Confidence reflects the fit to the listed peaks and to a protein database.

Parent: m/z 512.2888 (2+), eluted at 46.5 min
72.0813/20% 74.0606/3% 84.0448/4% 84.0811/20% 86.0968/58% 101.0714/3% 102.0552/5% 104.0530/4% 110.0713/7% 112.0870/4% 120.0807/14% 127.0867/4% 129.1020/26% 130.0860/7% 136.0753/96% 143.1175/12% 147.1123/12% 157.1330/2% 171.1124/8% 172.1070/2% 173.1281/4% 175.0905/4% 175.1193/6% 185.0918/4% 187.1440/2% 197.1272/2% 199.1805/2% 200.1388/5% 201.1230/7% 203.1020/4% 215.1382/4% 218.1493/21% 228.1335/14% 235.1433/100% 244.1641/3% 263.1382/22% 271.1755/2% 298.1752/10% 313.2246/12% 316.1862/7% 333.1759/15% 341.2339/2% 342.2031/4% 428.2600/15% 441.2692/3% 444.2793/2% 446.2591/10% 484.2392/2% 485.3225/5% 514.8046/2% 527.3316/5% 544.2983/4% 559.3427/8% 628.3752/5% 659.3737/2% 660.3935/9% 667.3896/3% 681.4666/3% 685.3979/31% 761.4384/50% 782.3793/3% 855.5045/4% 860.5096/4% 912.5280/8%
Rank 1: YVTTLIDAK
Match confidence: very high
Other candidates: nothing close
Mods: none | Calculated mass: 1022.5648 Da | Mass error: -1.7 ppm | Intensity explained: 71% | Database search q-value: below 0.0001 | Measured neutral mass: 1022.563 Da
Peak labels:
  72.0813 imm V
  74.0606 imm T
  84.0811 imm K-NH3
  86.0968 imm L/I
  129.1020 y(1)-H2O
  130.0860 y(1)-NH3
  136.0753 imm Y
  147.1123 y(1)
  185.0918 int(TT-H2O)
  187.1440 int(TL-CO)
  197.1272 int(TL-H2O)
  200.1388 y(2)-H2O
  201.1230 y(2)-NH3
  203.1020 int(TT)
  215.1382 int(TL)
  218.1493 y(2)
  235.1433 a(2)
  263.1382 b(2)
  298.1752 int(TTL-H2O)
  316.1862 int(TTL)
  333.1759 y(3)
  342.2031 int(LID)
  446.2591 y(4)
  559.3427 y(5)
  660.3935 y(6)
  761.4384 y(7)
  860.5096 y(8)

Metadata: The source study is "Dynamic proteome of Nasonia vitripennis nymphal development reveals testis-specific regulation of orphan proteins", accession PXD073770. Source species: Nasonia vitripennis. Digestion protease: trypsin. Instrument | Q Exactive HF.